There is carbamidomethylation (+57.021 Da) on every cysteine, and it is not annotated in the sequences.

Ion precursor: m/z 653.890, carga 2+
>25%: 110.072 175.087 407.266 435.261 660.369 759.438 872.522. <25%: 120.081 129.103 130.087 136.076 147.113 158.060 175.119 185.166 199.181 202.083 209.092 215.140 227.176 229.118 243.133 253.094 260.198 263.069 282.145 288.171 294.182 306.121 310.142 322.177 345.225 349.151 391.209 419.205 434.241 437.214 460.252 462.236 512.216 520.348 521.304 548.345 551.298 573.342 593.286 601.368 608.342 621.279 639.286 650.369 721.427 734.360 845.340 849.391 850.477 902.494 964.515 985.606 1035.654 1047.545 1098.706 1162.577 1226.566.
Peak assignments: 175.119 [y_1 +R] | 345.225 [y_3 +GL] | 460.252 [y_4 +D] | 573.342 [y_5 +L] | 660.369 [y_6 +S] | 759.438 [y_7 +V] | 872.522 [y_8 +L] | 985.606 [y_9 +L] | 209.092 [b_2 +[Gln->pyro-Glu]-QP] | 322.177 [b_3 +L] | 435.261 [b_4 +L] | 548.345 [b_5 +L] | 294.182 [a_3] | 407.266 [a_4] | 520.348 [a_5]
Putative IDs:
* [Gln->pyro-Glu]-QPLLLVSLDGLR, confident, 99%
Molecular formula: C60H103N15O17 | Calculated monoisotopic mass: 1305.7656 Da | Bond coverage: 9 of 11 | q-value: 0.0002 | Protein: Venom phosphodiesterase CdcPDE (LOC100536156, A0AC58HZM9) | Protein positions: 154-165 | Species: Danio rerio

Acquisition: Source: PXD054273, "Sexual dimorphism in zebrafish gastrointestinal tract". The sample was obtained from Danio rerio. Sample conditions: material: gastrointestinal tract. The protease here was trypsin. Fragmentation was carried out by HCD, with Q Exactive HF as the instrument.